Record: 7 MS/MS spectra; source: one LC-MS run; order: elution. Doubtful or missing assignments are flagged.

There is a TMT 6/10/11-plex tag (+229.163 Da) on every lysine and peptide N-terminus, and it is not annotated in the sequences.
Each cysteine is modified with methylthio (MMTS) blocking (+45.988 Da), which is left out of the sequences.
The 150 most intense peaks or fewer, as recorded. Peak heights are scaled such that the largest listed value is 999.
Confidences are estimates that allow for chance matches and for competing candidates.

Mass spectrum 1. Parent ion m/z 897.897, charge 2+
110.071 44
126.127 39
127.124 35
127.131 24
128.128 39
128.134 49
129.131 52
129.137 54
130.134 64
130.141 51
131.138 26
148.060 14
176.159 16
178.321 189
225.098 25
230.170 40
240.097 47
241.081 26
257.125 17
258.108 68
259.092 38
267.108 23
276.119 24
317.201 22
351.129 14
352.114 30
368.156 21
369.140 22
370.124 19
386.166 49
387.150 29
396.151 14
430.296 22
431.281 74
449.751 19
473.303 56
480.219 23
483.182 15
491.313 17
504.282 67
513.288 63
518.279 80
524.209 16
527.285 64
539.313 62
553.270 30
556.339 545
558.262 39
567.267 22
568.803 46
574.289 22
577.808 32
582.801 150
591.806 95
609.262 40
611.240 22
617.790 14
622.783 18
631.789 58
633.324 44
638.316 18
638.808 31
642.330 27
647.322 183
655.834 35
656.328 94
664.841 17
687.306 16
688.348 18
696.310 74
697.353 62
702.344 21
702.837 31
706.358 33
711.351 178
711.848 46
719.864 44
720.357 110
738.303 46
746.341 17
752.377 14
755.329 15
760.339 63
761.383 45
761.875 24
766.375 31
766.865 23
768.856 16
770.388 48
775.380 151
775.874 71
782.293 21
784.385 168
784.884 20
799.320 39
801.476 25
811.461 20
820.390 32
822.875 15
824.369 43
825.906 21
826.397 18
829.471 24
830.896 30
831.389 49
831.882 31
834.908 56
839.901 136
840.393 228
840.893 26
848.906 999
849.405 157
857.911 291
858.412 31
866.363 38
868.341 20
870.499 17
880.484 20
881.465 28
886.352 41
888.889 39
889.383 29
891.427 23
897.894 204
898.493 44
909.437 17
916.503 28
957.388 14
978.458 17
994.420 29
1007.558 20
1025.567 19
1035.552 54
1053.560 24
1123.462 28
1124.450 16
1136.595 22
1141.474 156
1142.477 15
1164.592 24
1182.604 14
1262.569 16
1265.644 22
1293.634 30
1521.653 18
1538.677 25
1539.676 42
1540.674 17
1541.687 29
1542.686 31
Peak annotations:
848.91: prec-H3PO4 2+
556.34: b(3)-H3PO4
897.89: prec 2+
647.32: b(10)-H3PO4 2+
711.35: b(11)-H3PO4 2+
849.41: prec-H3PO4 2+ M+1
1141.47: y(10)
775.38: b(12)-H3PO4 2+
582.80: b(9)-H3PO4 2+
518.28: b(8)-H3PO4 2+
696.31: b(10) 2+
258.11: y(2)-H2O
130.13: tag reporter
760.34: b(11) 2+
631.79: b(9) 2+
473.30: b(2)
129.14: tag reporter
1035.55: b(8)-H3PO4
129.13: tag reporter
130.14: tag reporter
386.17: y(3)-H2O
128.13: tag reporter
711.85: b(11)-H3PO4 2+ M+1
110.07: imm(H)
824.37: b(12) 2+
886.35: y(7)
230.17: whole tag
609.26: PSASHE internal
126.13: tag reporter
799.32: y(6)
558.26: b(8)-H2O 2+
888.89: prec-H2O 2+
128.13: tag reporter
259.09: y(2)-NH3
127.12: tag reporter
820.39: b(5)-H2O
1293.63: b(10)-H3PO4
889.38: prec-H2O 2+ M+1
387.15: y(3)-NH3
1123.46: y(10)-H2O
131.14: tag reporter
225.10: SH internal
1164.59: b(9)-H3PO4
127.13: tag reporter
276.12: y(2)
480.22: PSASH internal
891.43: b(6)-H2O
267.11: HE internal
567.27: b(8) 2+
317.20: b(1)
782.29: y(6)-NH3
811.46: b(6)-H3PO4
868.34: y(7)-H2O
449.75: b(7)-H3PO4 2+
622.78: b(9)-H2O 2+
257.13: QQ internal
978.46: b(7)-H2O
909.44: b(6)
687.31: b(10)-H2O 2+
524.21: HEEQ internal
1262.57: b(9)
1124.45: y(10)-NH3
483.18: SHEE internal
1142.48: y(10) M+1
396.15: HEE internal
148.06: y(1)
957.39: y(8)
Peptide candidates:
1. SRT[Phospho]PSASHEEQQE - firm
Protein: Small glutamine-rich tetratricopeptide repeat-containing protein alpha (Sgta, Q8BJU0)

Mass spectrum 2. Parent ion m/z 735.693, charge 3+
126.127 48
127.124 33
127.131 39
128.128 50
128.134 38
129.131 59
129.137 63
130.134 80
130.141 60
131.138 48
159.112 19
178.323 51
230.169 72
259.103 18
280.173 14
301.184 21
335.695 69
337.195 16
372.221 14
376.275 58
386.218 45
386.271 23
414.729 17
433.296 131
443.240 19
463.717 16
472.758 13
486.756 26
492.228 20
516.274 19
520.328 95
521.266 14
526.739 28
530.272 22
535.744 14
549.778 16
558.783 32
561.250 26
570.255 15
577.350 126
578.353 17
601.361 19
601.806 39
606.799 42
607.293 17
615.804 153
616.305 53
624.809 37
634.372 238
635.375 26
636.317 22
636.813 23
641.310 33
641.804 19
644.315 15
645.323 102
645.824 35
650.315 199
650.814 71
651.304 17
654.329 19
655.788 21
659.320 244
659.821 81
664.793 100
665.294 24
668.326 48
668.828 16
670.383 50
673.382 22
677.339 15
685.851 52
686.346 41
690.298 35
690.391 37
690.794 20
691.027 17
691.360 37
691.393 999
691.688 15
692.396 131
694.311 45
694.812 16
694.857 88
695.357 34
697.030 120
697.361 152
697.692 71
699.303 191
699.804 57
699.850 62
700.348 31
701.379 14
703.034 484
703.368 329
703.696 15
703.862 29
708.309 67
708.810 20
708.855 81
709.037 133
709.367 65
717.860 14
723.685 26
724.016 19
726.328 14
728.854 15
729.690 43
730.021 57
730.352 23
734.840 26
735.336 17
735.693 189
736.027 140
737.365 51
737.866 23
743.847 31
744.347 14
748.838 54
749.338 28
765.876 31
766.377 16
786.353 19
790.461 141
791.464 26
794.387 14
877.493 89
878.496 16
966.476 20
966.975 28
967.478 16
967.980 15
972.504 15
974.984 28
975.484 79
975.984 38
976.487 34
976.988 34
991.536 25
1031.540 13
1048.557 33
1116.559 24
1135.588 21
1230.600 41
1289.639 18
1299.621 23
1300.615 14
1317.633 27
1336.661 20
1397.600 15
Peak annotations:
691.39: y(6)
703.03: prec-H3PO4 3+
703.37: prec-H3PO4 3+ M+1
659.32: b(12)-H3PO4 2+
634.37: y(5)
699.30: b(12)-H2O 2+
735.69: prec 3+
615.80: b(11)-H3PO4 2+
790.46: y(7)
736.03: prec 3+ M+1
692.40: y(6) M+1
433.30: y(2)
577.35: y(4)
664.79: b(11) 2+
520.33: y(3)
877.49: y(8)
659.82: b(12)-H3PO4 2+ M+1
708.86: b(13)-H3PO4 2+
130.13: tag reporter
230.17: whole tag
335.70: b(4)-H3PO4 2+
708.31: b(12) 2+
129.14: tag reporter
130.14: tag reporter
129.13: tag reporter
376.28: y(1)
699.80: b(12)-H2O 2+ M+1
730.02: prec-H2O 3+ M+1
748.84: b(13)-H2O 2+
616.31: b(11)-H3PO4 2+ M+1
737.37: b(14)-H3PO4 2+
128.13: tag reporter
670.38: b(4)-H3PO4
131.14: tag reporter
126.13: tag reporter
386.22: b(5)-H3PO4 2+
729.69: prec-H2O 3+
1230.60: b(11)-H3PO4
127.13: tag reporter
128.13: tag reporter
127.12: tag reporter
1048.56: y(10)
558.78: b(10)-H3PO4 2+
765.88: b(15)-H3PO4 2+
526.74: b(8)-H2O 2+
749.34: b(13)-H2O 2+ M+1
1317.63: b(12)-H3PO4
791.46: y(7) M+1
486.76: b(8)-H3PO4 2+
635.38: y(5) M+1
991.54: y(9)
665.29: b(11) 2+ M+1
1116.56: b(10)-H3PO4
386.27: b(1)
737.87: b(14)-H3PO4 2+ M+1
730.35: prec-H2O 3+ M+2
673.38: y(6)-H2O
530.27: b(9)-H3PO4 2+
1135.59: y(11)
655.79: b(11)-H2O 2+
301.18: b(3) 2+
708.81: b(12) 2+ M+1
492.23: b(7) 2+
1336.66: y(14)
601.36: b(3)
443.24: b(7)-H3PO4 2+
786.35: b(14) 2+
516.27: y(10)-NH3 2+
259.10: SGN internal
578.35: y(4) M+1
414.73: b(6)-H3PO4 2+
878.50: y(8) M+1
463.72: b(6) 2+
766.38: b(15)-H3PO4 2+ M+1
337.20: y(6)-H2O 2+
1397.60: b(12)-H2O
703.70: prec-H3PO4 3+ M+2
570.26: b(9)-H2O 2+
972.50: b(8)-H3PO4
535.74: b(8) 2+
280.17: y(4)-H2O 2+
794.39: b(16)-H3PO4 2+
Peptide candidates:
1. RTNS[Phospho]TGGSSGNSVGGGSGK - good
Protein: ELKS/Rab6-interacting/CAST family member 1 (Erc1, Q99MI1)

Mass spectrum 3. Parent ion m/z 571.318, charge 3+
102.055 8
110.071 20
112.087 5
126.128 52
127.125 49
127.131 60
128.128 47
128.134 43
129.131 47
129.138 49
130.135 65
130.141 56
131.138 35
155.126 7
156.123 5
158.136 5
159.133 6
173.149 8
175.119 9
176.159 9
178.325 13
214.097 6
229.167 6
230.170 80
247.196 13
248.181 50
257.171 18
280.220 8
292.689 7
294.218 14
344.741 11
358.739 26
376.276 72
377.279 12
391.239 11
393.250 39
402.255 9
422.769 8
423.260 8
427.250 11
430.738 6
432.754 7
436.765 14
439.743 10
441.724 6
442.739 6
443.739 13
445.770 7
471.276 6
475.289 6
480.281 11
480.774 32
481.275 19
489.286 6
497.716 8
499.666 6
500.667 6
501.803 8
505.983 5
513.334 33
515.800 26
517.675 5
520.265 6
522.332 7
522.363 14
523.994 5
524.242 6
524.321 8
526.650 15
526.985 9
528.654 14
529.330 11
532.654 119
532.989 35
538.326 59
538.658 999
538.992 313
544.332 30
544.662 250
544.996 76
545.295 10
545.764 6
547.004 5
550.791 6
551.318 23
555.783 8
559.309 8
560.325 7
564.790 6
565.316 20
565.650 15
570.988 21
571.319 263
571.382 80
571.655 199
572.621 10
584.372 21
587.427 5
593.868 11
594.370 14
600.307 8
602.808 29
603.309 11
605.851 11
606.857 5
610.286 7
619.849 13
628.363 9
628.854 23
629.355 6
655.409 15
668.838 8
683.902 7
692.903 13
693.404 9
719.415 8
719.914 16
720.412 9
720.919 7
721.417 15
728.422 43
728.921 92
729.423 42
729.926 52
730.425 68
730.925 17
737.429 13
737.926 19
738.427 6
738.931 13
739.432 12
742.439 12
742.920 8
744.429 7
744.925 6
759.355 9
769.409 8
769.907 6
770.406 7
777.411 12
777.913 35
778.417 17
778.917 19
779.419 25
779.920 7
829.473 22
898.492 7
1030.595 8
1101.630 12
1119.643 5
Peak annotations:
538.66: prec-H3PO4 3+
538.99: prec-H3PO4 3+ M+1
571.32: prec 3+
571.66: prec 3+ M+1
230.17: whole tag
376.28: y(1)
130.14: tag reporter
127.13: tag reporter
130.14: tag reporter
126.13: tag reporter
129.14: tag reporter
127.13: tag reporter
129.13: tag reporter
128.13: tag reporter
128.13: tag reporter
393.25: b(3)-H3PO4 2+
131.14: tag reporter
513.33: y(2)
358.74: b(2) 2+
515.80: b(6)-H3PO4 2+
551.32: b(7)-H3PO4 2+
829.47: y(6)
584.37: y(3)
565.32: prec-H2O 3+
110.07: imm(H)
257.17: y(2) 2+
565.65: prec-H2O 3+ M+1
655.41: y(4)
294.22: b(1) 2+
436.77: b(4)-H3PO4 2+
619.85: b(8)-H3PO4 2+
1101.63: b(7)-H3PO4
742.44: y(5)
377.28: y(1) M+1
480.28: b(5)-H3PO4 2+
102.06: imm(E)
668.84: b(8) 2+
555.78: b(6)-H2O 2+
600.31: b(7) 2+
1030.60: b(6)-H3PO4
898.49: y(7)-H3PO4
292.69: y(3) 2+
520.27: b(5)-H2O 2+
564.79: b(6) 2+
587.43: b(1)
Peptide candidates:
1. KES[Phospho]SSAAHK - firm
Protein: Regulator of microtubule dynamics protein 1 (Rmdn1, Q9DCV4)

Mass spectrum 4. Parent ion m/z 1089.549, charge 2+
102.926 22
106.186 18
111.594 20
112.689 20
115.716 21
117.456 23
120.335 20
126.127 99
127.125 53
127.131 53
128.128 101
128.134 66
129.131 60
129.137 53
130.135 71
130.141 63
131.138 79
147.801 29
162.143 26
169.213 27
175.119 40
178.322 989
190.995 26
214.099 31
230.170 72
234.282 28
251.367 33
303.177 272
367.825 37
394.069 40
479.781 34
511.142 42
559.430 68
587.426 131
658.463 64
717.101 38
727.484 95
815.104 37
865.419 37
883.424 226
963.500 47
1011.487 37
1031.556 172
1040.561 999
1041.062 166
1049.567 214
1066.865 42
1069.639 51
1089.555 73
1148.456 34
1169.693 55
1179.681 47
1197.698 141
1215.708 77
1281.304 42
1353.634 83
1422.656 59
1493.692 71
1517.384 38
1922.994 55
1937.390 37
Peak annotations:
1040.56: prec-H3PO4 2+
303.18: y(3)
883.42: y(9)
1041.06: prec-H3PO4 2+ M+1
1197.70: b(8)-H3PO4
587.43: b(1)
128.13: tag reporter
126.13: tag reporter
727.48: b(3)-H3PO4
1353.63: y(14)
131.14: tag reporter
1089.56: prec 2+
230.17: whole tag
130.14: tag reporter
1493.69: y(16)-H3PO4
559.43: a(1)
128.13: tag reporter
658.46: b(2)
130.14: tag reporter
129.13: tag reporter
1422.66: y(15)-H3PO4
127.13: tag reporter
127.13: tag reporter
129.14: tag reporter
1069.64: b(7)-H3PO4
175.12: y(1)
865.42: y(9)-H2O
1011.49: y(10)
Peptide candidates:
1. KAS[Phospho]GPSTQPPPSSDGAR - good
Protein: Inactive phospholipid phosphatase 7 (Plpp7, Q91WB2)

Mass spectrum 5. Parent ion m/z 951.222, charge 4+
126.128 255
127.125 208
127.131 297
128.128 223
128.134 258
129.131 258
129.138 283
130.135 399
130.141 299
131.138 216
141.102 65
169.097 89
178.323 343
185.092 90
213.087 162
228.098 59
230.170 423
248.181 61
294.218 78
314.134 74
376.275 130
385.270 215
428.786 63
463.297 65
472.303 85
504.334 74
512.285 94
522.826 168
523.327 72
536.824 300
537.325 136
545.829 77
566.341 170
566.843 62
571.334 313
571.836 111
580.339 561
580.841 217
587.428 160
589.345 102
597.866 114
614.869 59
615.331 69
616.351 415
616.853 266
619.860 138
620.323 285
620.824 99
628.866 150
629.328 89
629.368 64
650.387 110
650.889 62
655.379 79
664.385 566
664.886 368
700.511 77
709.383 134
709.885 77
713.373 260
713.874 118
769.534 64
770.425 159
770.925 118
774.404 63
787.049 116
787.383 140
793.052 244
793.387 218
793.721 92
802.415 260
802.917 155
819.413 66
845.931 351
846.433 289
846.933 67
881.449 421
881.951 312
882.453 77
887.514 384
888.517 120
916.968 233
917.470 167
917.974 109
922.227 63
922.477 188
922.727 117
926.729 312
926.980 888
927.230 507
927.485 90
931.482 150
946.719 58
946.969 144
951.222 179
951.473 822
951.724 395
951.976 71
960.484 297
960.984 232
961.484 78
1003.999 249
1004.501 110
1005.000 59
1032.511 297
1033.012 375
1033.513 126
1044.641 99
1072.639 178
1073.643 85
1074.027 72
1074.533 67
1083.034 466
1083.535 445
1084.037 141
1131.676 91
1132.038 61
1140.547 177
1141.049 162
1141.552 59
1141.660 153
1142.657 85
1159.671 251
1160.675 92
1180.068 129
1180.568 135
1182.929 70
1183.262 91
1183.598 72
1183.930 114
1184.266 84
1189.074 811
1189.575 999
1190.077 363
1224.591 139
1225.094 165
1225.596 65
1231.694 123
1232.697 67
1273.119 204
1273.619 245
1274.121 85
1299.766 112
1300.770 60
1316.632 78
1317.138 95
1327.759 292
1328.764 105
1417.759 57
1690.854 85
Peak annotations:
1189.58: y(22) 2+ M+1
926.98: prec-H3PO4 4+ M+1
1189.07: y(22) 2+
664.39: b(9)-H3PO4 2+
580.34: b(7)-H3PO4 2+
927.23: prec-H3PO4 4+ M+2
1083.03: y(20) 2+
1083.54: y(20) 2+ M+1
230.17: whole tag
881.45: y(15) 2+
616.35: y(9) 2+
130.14: tag reporter
887.51: y(6)
1033.01: y(19) 2+ M+1
664.89: b(9)-H3PO4 2+ M+1
1190.08: y(22) 2+ M+2
845.93: y(14) 2+
881.95: y(15) 2+ M+1
926.73: prec-H3PO4 4+
536.82: b(6)-H3PO4 2+
130.14: tag reporter
127.13: tag reporter
960.48: y(17) 2+
1032.51: y(19) 2+
1327.76: b(9)-H3PO4
846.43: y(14) 2+ M+1
620.32: b(7)-H2O 2+
129.14: tag reporter
616.85: y(9) 2+ M+1
713.37: b(9) 2+
802.42: y(13) 2+
129.13: tag reporter
128.13: tag reporter
126.13: tag reporter
1159.67: b(7)-H3PO4
1004.00: y(18) 2+
1273.62: y(24) 2+ M+1
793.05: y(22) 3+
916.97: y(16) 2+
960.98: y(17) 2+ M+1
128.13: tag reporter
793.39: y(22) 3+ M+1
580.84: b(7)-H3PO4 2+ M+1
131.14: tag reporter
385.27: b(3)-H3PO4 2+
127.13: tag reporter
1273.12: y(24) 2+
951.22: prec 4+
1072.64: b(6)-H3PO4
1140.55: y(21) 2+
917.47: y(16) 2+ M+1
1225.09: y(23) 2+ M+1
1141.05: y(21) 2+ M+1
213.09: PD internal
587.43: b(1)
770.43: b(11)-H3PO4 2+
802.92: y(13) 2+ M+1
628.87: b(8)-H3PO4 2+
946.97: prec-NH3 4+
1084.04: y(20) 2+ M+2
1224.59: y(23) 2+
537.33: b(6)-H3PO4 2+ M+1
1180.57: y(22)-H2O 2+ M+1
709.38: y(11) 2+
376.28: y(1)
1180.07: y(22)-H2O 2+
1033.51: y(19) 2+ M+2
1231.69: y(9)
888.52: y(6) M+1
713.87: b(9) 2+ M+1
770.93: b(11)-H3PO4 2+ M+1
1004.50: y(18) 2+ M+1
917.97: y(16) 2+ M+2
1328.76: b(9)-H3PO4 M+1
620.82: b(7)-H2O 2+ M+1
1317.14: y(25) 2+ M+1
512.29: b(5)-H2O 2+
1160.68: b(7)-H3PO4 M+1
793.72: y(22) 3+ M+2
185.09: SP internal
927.49: prec-H3PO4 4+ M+3
169.10: PA internal
629.33: b(7) 2+
472.30: b(5)-H3PO4 2+
1690.85: y(14)
1073.64: b(6)-H3PO4 M+1
1274.12: y(24) 2+ M+2
294.22: b(1) 2+
1316.63: y(25) 2+
961.48: y(17) 2+ M+2
882.45: y(15) 2+ M+2
700.51: b(2)
709.89: y(11) 2+ M+1
504.33: y(2)
314.13: ESP internal
1074.03: y(20)-H2O 2+
846.93: y(14) 2+ M+2
1232.70: y(9) M+1
1074.53: y(20)-H2O 2+ M+1
819.41: b(11) 2+
1225.60: y(23) 2+ M+2
141.10: PA-CO internal
629.37: b(8)-H3PO4 2+ M+1
769.53: b(3)-H3PO4
428.79: b(4)-H3PO4 2+
1005.00: y(18) 2+ M+2
1141.55: y(21) 2+ M+2
946.72: prec-H2O 4+
1417.76: y(11)
Peptide candidates:
1. KLS[Phospho]SSESPAPDTGSSAASGEADTSRPGTQQK - good
2. KLSS[Phospho]SESPAPDTGSSAASGEADTSRPGTQQK - speculative
The peaks do not settle the modification site.
Protein: Kinesin-like protein KIF21A (Kif21a, Q9QXL2)

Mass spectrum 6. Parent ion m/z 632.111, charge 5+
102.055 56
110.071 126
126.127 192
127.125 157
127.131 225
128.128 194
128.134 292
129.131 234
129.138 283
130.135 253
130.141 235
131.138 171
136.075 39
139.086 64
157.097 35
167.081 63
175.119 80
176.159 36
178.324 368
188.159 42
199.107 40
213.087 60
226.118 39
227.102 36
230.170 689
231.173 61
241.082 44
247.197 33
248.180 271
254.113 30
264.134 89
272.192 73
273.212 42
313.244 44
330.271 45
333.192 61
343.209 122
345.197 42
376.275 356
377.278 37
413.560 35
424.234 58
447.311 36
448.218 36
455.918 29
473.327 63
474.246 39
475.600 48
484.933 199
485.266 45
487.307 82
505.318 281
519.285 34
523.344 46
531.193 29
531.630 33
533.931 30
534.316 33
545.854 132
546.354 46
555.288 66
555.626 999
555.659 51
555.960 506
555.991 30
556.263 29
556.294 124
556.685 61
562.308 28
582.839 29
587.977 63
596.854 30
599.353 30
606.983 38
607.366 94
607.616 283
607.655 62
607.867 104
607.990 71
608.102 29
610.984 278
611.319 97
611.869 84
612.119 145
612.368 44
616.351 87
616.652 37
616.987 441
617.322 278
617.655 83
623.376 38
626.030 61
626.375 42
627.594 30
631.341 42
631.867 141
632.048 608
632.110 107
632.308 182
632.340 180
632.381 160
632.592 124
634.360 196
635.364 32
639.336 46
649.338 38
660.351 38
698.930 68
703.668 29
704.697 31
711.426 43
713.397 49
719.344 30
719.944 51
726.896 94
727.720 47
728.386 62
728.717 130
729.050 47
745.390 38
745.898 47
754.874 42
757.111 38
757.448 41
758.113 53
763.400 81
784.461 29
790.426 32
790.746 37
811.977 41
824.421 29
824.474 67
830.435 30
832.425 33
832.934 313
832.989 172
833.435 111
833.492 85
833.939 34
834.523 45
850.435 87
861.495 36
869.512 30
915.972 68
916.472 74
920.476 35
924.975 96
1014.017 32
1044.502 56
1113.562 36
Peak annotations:
555.63: b(10) 3+
230.17: whole tag
555.96: b(10) 3+ M+1
616.99: b(12) 3+
376.28: y(1)
832.93: b(10) 2+
128.13: tag reporter
129.14: tag reporter
505.32: y(2)
617.32: b(12) 3+ M+1
130.14: tag reporter
130.14: tag reporter
129.13: tag reporter
127.13: tag reporter
484.93: b(8) 3+
634.36: y(3)
128.13: tag reporter
126.13: tag reporter
632.31: prec 5+ M+1
131.14: tag reporter
127.13: tag reporter
556.29: b(10) 3+ M+2
833.44: b(10) 2+ M+1
632.11: prec 5+
924.98: b(12) 2+
726.90: b(8) 2+
616.35: y(3)-H2O
850.44: y(5)
617.66: b(12) 3+ M+2
487.31: y(2)-H2O
763.40: y(4)
916.47: b(12)-H2O 2+ M+1
915.97: b(12)-H2O 2+
587.98: b(11) 3+
231.17: whole tag M+1
424.23: b(5) 2+
102.06: imm(E)
485.27: b(8) 3+ M+1
474.25: y(6) 2+
745.39: y(4)-H2O
649.34: b(13) 3+
377.28: y(1) M+1
1113.56: y(8)-H3PO4
833.94: b(10) 2+ M+2
832.43: y(5)-H2O
635.36: y(3) M+1
830.44: b(5)-NH3
719.34: CKPD internal
824.42: b(10)-NH3 2+
Peptide candidates:
1. RNEAFVCKPDPSPPS[Phospho]PSEEEK - tentative
2. RNEAFVCKPDPS[Phospho]PPSPSEEEK - tentative
The peaks do not settle the modification site.
Protein: Protein scribble homolog (Scrib, Q80U72)

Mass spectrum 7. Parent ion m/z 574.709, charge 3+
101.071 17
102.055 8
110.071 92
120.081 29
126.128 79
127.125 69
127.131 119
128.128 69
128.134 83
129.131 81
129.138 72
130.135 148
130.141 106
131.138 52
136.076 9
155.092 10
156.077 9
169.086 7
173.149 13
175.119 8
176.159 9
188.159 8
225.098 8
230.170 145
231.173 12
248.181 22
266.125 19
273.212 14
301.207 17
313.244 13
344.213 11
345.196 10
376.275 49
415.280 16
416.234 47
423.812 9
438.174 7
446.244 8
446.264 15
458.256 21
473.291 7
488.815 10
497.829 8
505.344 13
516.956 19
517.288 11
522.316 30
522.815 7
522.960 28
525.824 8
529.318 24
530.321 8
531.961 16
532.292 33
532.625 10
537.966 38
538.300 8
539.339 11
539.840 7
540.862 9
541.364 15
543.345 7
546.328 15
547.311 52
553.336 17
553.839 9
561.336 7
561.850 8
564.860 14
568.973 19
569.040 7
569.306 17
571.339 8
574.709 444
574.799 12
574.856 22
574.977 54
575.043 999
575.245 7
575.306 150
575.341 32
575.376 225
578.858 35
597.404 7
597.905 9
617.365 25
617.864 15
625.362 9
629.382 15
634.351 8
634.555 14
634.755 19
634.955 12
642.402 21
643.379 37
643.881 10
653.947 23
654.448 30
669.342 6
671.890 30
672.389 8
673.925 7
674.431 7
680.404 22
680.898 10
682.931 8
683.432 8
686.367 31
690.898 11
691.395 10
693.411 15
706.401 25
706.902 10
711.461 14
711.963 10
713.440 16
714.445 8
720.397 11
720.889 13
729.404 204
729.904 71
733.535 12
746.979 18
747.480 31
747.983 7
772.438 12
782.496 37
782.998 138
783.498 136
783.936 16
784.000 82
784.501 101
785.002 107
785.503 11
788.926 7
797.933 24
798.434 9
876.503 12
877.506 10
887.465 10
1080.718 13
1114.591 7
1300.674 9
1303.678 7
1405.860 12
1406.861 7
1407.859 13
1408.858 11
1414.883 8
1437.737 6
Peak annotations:
574.71: prec 3+
130.14: tag reporter
230.17: whole tag
127.13: tag reporter
130.14: tag reporter
128.13: tag reporter
129.13: tag reporter
126.13: tag reporter
129.14: tag reporter
128.13: tag reporter
127.13: tag reporter
131.14: tag reporter
376.28: y(1)
416.23: b(2)
654.45: y(7) 2+ M+1
529.32: b(3)
653.95: y(7) 2+
642.40: b(4)
301.21: b(1)
713.44: b(5)
273.21: a(1)
711.46: y(8) 2+
1080.72: y(5)
505.34: y(4) 2+
231.17: whole tag M+1
733.54: y(2)
876.50: b(6)
711.96: y(8) 2+ M+1
877.51: b(6) M+1
423.81: y(3) 2+
136.08: imm(Y)
597.91: y(6) 2+ M+1
540.86: y(5) 2+
714.45: b(5) M+1
530.32: b(3) M+1
674.43: b(8) 2+ M+1
673.93: b(8) 2+
597.40: y(6) 2+
Peptide candidates:
1. ADLIAYLKK - good
Protein: Cytochrome c, somatic (Cycs, P62897)

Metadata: Species: Mus musculus. Sample conditions: strain: C57BL/6J; material: quadriceps muscle; extract: TiO2 phosphopeptide enrichment (acetyl-lysine flow-through); sex: female; mixed groups: young, aged, aged + Corylin, pooled reference. The sample was digested using trypsin. Spectrometer: Orbitrap Fusion Lumos.